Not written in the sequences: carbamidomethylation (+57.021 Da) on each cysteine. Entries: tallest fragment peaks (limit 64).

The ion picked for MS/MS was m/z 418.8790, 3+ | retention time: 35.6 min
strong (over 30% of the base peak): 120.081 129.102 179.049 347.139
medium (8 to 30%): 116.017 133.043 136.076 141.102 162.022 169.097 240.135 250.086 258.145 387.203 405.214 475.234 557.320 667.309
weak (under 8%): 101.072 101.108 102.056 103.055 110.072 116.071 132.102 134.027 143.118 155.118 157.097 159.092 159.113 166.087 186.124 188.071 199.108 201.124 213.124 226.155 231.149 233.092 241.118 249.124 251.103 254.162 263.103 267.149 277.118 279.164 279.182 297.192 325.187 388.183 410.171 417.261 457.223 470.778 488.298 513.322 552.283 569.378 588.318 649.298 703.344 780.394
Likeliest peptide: KEFFDIKPAC
Reliability: 99%
Chemical formula: C58H87N13O16S; Matched intensity: 60%
Ion assignments: y1+ = 179.049, y2+ = 250.086, y3+ = 347.139, y4+ = 475.234, y5+ = 588.318, y6+ = 703.344, b2+ = 258.145, b3+ = 405.214, b4+ = 552.283, b5+ = 667.309, b6+ = 780.394, y4-H2O+ = 457.223, b2-H2O+ = 240.135, b2-NH3+ = 241.118, b3-H2O+ = 387.203, b3-NH3+ = 388.183, b5-H2O+ = 649.298, a1+ = 101.108, PA-CO internal = 141.102, PA internal = 169.097, KP internal = 226.155, EF-CO internal = 249.124, FD internal = 263.103, EF internal = 277.118, KPA internal = 297.192, FFD internal = 410.171, Imm-E = 102.056, Imm-F = 120.081, Imm-C(cam) = 133.043

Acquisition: Organism(s): Macrostomum lignano. Recorded for this sample: strain: DV1; material: tail tissue; extract: deglycosylated. The digest was prepared with Lys-N. These are HCD spectra acquired on Q Exactive.